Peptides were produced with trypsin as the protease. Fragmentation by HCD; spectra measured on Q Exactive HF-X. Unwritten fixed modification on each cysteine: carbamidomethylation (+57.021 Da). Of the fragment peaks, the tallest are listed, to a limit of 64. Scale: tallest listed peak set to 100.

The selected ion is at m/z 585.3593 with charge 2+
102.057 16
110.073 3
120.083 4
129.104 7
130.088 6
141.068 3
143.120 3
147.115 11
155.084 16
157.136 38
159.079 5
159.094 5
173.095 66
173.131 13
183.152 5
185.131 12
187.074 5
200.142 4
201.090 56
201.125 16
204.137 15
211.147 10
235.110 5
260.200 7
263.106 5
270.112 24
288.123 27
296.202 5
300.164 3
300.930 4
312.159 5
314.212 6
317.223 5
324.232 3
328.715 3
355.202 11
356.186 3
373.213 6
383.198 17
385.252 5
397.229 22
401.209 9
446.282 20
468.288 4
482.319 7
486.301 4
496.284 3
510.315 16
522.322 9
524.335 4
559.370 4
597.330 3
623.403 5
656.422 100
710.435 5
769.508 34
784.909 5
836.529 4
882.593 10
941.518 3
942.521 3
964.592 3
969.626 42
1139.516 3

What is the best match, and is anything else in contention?
AESLLPLWLK
Certainty: confident

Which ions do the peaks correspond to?
- 102.06: immonium E
- 129.10: y1-H2O
- 130.09: y1-NH3
- 147.12: y1
- 159.09: immonium W
- 173.10: a2
- 173.13: internal-SL-CO
- 183.15: internal-LP-CO
- 201.09: b2
- 201.13: internal-SL
- 211.15: internal-LP
- 260.20: y2
- 270.11: b3-H2O
- 288.12: b3
- 296.20: internal-SLL-H2O
- 314.21: internal-SLL
- 324.23: internal-LLP
- 328.72: y5++
- 373.21: a4
- 383.20: b4-H2O
- 397.23: internal-PLW
- 401.21: b4
- 446.28: y3
- 496.28: b5-H2O
- 510.32: internal-LPLW
- 559.37: y4
- 656.42: y5
- 769.51: y6
- 882.59: y7
- 969.63: y8

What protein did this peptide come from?
23S rRNA (Uracil(1939)-C(5))-methyltransferase RlmD (CKN69_01990, A0A7Z8D0I2, Carnobacterium divergens), residues 369 to 378 (shared; other genes: 1).

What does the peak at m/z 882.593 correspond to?
mz=882.593; ion=y7; description=the last 7 residues (LLPLWLK), charge 1+

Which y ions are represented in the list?
y1, y2, y3, y4, y5, y6, y7 and y8.

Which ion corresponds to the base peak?
m/z 656.422 corresponds to y5, i.e. the last 5 residues (PLWLK), charge 1+.